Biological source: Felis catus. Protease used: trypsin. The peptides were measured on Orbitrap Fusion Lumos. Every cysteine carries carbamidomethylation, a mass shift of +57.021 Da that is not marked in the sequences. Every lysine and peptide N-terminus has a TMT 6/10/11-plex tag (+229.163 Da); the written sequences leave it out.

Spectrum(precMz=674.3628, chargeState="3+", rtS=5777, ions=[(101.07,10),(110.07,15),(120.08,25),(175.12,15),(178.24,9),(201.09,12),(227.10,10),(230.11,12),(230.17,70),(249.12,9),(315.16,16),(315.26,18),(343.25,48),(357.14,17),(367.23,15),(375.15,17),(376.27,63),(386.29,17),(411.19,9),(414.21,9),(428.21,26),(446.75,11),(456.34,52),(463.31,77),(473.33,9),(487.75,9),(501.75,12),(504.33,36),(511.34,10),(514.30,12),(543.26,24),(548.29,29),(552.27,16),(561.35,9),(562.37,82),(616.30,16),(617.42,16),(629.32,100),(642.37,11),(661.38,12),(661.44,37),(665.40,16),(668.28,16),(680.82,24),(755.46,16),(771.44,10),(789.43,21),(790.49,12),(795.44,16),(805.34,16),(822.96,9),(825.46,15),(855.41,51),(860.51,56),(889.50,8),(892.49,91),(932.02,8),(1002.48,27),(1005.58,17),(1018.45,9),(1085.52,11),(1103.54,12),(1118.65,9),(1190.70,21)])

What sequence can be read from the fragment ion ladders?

The neutral mass of the precursor (m/z 674.3628, 3+) is 2020.067 Da.

y ions in order from the C-terminus, measured from water plus a proton (19.018):
y1 376.27: +357.25 = K(+229.16)
y2 463.31: +87.04 = S
y3 562.37: +99.06 = V
y4 661.44: +99.07 = V
y5 790.49: +129.05 = E
Whole peptide (MH+) minus the last y ion: 1230.58 = a stretch of undetermined residues

Take a proton (1.007) as the start and read the b series from the N-terminus:
b1 367.23: +366.22 = H with the terminal +229.16
b2 514.30: +147.07 = F
b3 629.32: +115.02 = D
b5 855.41: +226.09 = a gap that may be E + P (this step gives no order)
b6 1002.48: +147.07 = F
b7 1103.54: +101.06 = T

From b 1103.54, y 790.49 and the neutral mass: 128.05 = Q

Result: HFD<gap 226.09>FTQEVVSK, incomplete where a mass is shown.

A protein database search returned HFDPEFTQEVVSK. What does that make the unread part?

PE weighs 226.095, for the gap of 226.09.
Whole peptide: calculated 2020.067 Da, measured 2020.067.

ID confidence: 0.99
Matched peaks:
| m/z | ion |
|---|---|
| 101.07 | immonium Q |
| 110.07 | immonium H |
| 120.08 | immonium F |
| 227.10 | PE internal |
| 230.11 | TQ internal |
| 230.17 | whole tag |
| 249.12 | FT internal |
| 315.16 | b3(2+) |
| 367.23 | b1 |
| 376.27 | y1 |
| 428.21 | b5(2+) |
| 463.31 | y2 |
| 501.75 | b6(2+) |
| 514.30 | b2 |
| 543.26 | b7-H2O(2+) |
| 552.27 | b7(2+) |
| 562.37 | y3 |
| 616.30 | b8(2+) |
| 629.32 | b3 |
| 661.44 | y4 |
| 680.82 | b9(2+) |
| 790.49 | y5 |
| 855.41 | b5 |
| 1002.48 | b6 |
| 1085.52 | b7-H2O |
| 1103.54 | b7 |